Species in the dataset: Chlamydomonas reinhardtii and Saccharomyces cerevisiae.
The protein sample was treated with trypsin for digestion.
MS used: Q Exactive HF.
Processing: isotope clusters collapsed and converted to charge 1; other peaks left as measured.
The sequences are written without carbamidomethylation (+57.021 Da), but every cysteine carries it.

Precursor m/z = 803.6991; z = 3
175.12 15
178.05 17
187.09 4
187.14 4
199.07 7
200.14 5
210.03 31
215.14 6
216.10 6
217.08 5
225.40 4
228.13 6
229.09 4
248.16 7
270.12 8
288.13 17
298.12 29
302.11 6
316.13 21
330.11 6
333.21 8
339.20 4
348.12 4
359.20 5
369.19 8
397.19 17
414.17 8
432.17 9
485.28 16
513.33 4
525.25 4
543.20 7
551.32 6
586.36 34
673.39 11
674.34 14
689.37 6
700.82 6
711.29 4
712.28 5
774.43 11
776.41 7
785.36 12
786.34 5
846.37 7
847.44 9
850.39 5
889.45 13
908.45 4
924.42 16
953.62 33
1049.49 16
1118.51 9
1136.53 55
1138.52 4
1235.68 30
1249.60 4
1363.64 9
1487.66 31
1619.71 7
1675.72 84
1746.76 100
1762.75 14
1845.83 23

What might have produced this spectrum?
- DTNTESVNNANISCDTSPLQTK (0.99)

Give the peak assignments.
ion	m/z
b2-H2O	199.07
b2	217.08
y2	248.16
int PLQ	339.20
y3-NH3	359.20
b4-H2O	414.17
b4	432.17
y9++	525.25
b5-H2O	543.20
y5	586.36
y6	673.39
y7	774.43
y8	889.45
y9	1049.49
y10-H2O	1118.51
y10	1136.53
y21-H2O++	1138.52
y11	1249.60
y12	1363.64